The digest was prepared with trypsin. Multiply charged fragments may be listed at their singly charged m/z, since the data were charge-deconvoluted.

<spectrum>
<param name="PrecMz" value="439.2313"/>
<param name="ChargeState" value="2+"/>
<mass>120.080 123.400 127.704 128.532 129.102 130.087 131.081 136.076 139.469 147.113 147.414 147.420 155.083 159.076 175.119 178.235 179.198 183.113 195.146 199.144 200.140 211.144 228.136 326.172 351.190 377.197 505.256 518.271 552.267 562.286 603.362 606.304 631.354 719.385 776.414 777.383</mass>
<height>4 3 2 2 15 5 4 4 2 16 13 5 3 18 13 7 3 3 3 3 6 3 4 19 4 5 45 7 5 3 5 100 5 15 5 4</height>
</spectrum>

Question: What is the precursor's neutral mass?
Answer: In daltons, 876.448, from (m/z − 1.00728) × 2.

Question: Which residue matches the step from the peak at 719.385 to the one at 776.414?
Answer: The observed gap, 57.029, agrees with the residue mass of glycine (G), 57.021.

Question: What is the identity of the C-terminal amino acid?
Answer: Arginine, i.e. R.

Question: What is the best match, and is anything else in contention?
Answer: TGLTGAMAR
Posterior probability: 0.99
Not ruled out: none found

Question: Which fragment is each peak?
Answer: 175.119 y1; 377.197 y3; 505.256 y5; 606.304 y6; 719.385 y7; 776.414 y8; 159.076 b2; 351.190 y7-H2O++; 131.081 a2

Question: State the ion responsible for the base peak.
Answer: The ion y6 gives the peak at m/z 606.304; it corresponds to the last 6 residues (TGAMAR), charge 1+.

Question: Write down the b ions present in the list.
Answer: b2.

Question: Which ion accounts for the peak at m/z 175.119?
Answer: m/z 175.119 is y1: the last residue (R), charge 1+.